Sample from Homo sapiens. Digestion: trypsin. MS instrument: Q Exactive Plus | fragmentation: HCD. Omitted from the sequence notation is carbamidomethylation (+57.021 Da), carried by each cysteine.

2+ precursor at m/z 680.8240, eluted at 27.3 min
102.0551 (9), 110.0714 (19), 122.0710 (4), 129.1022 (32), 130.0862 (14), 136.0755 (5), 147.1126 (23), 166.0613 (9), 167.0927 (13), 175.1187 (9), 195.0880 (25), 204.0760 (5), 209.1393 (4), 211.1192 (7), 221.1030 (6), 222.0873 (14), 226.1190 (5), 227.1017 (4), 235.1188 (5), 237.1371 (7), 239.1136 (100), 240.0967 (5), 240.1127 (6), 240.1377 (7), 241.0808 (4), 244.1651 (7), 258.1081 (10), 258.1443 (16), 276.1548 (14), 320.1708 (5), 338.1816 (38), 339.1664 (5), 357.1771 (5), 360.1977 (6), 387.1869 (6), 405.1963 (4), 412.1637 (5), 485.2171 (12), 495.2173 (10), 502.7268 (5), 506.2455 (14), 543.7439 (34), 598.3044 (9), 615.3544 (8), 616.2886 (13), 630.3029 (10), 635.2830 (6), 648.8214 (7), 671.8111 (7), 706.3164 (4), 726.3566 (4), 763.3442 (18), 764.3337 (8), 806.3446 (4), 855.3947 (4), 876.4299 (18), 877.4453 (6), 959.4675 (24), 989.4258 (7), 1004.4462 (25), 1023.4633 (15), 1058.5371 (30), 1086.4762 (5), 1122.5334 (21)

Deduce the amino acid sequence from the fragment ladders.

The precursor, m/z 680.8240 with charge state 2+, has neutral mass 1359.633 Da.

y series, reading in from the C-terminus, initial value water plus a proton (19.018):
y1 147.1126: +128.0948 = K
y2 276.1548: +129.0422 = E
y3 405.1963: +129.0415 = E
y4 506.2455: +101.0492 = T
y5 635.2830: +129.0375 = E
y6 706.3164: +71.0334 = A
y7 763.3442: +57.0278 = G
y8 876.4299: +113.0857 = L/I
y9 1023.4633: +147.0334 = M(+15.99)
y10 1122.5334: +99.0701 = V
Difference between MH+ and the last y ion: 238.11 = possibly H + T (order not shown)

Take a proton (1.007) as the start and read the b series from the N-terminus:
b2 239.1136: +238.1063 = possibly H + T (order not shown)
b3 338.1816: +99.0680 = V
b4 485.2171: +147.0355 = M(+15.99)
b5 598.3044: +113.0873 = L/I
b? 726.3566: +128.0522 = possibly Q, or A + G (order not shown)
b? 855.3947: +129.0381 = E

Combined: [238.1063 Da]VM(+15.99)LGAETEEK. These steps give only the mass of each gap. L is written for L/I.

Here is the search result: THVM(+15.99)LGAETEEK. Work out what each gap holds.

238.1063: TH, 238.107 by calculation
Total: 1359.634 Da calculated, 1359.633 Da from the precursor.

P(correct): 0.99
Fragment matches: 239.1136 [b(2)], 338.1816 [b(3)], 129.1022 [y(1)-H2O], 1058.5371 [y(10)-CH4SO], 959.4675 [y(9)-CH4SO], 147.1126 [y(1)], 1122.5334 [y(10)], 110.0714 [immonium H], 763.3442 [y(7)], 876.4299 [y(8)], 258.1443 [y(2)-H2O], 1023.4633 [y(9)], 130.0862 [y(1)-NH3], 276.1548 [y(2)], 506.2455 [y(4)], 485.2171 [b(4)], 630.3029 [y(11)++], 258.1081 [internal-GAE], 598.3044 [b(5)], 102.0551 [immonium E], 648.8214 [parent-CH4SO++], 211.1192 [a(2)], 671.8111 [parent-H2O++], 635.2830 [y(5)], 387.1869 [y(3)-H2O], 221.1030 [b(2)-H2O], 320.1708 [b(3)-H2O], 240.0967 [internal-GAE-H2O], 726.3566 [b(7)], 855.3947 [b(8)], 405.1963 [y(3)], 706.3164 [y(6)]